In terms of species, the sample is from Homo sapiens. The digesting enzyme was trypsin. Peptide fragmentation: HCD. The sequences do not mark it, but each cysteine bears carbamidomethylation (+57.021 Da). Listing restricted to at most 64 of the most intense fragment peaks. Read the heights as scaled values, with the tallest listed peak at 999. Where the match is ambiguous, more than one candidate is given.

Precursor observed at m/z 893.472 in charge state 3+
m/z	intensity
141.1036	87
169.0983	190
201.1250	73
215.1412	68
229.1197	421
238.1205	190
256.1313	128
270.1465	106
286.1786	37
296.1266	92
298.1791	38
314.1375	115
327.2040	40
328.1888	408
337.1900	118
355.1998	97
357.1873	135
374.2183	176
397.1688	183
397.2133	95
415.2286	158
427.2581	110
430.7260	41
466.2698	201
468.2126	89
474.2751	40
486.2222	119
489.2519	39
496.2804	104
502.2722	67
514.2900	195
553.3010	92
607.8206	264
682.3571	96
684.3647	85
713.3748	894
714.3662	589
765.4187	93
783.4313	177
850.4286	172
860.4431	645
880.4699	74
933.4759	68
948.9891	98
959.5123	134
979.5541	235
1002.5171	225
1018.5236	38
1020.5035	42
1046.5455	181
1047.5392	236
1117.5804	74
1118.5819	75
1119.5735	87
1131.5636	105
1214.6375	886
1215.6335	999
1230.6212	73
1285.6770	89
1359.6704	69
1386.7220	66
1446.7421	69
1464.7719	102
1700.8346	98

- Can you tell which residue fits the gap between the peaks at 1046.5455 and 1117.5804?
  Peak-to-peak difference 71.0349; matches alanine (A), residue mass 71.0371.

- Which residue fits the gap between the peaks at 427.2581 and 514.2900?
  Gap of 87.0319 observed, consistent with residue mass 87.0320 for serine (S).

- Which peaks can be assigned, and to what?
  374.2183: y4; 713.3748: y7; 357.1873: y7^2; 860.4431: y8; 430.7260: y8^2; 959.5123: y9; 1046.5455: y10; 1117.5804: y11; 1214.6375: y12; 607.8206: y12^2; 1285.6770: y13; 1386.7220: y14; 850.4286: y17^2; 229.1197: b2; 328.1888: b3; 427.2581: b4; 514.2900: b5; 783.4313: b8; 979.5541: b10; 1464.7719: b15; 496.2804: b5-H2O; 765.4187: b8-H2O; 201.1250: a2; 141.1036: PA-CO internal; 169.0983: PA internal; 238.1205: SPA-H2O internal; 256.1313: SPA internal; 270.1465: PAT internal; 286.1786: VVS internal; 296.1266: PSE-H2O internal; 298.1791: TPV internal; 314.1375: PSE internal; 355.1998: VSPA internal; 466.2698: PATPV internal; 486.2222: PSETA internal; 502.2722: PASVF internal; 1118.5819: y11 13C; 1215.6335: y12 13C

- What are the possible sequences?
  VEVVSPATPVPSETAPASVFPQNGAAR
Estimated probability: 99%
Other contenders: -

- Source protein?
  Histone acetyltransferase KAT5 (KAT5, Q92993), residues 151 to 177.

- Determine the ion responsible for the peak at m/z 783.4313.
  The peak at m/z 783.4313 is the ion b8, which here means the first 8 residues (VEVVSPAT), charge 1+.

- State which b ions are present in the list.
  b2, b3, b4, b5, b8, b10 and b15.

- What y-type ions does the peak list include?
  y4, y7, y8, y9, y10, y11, y12, y13, y14 and y17.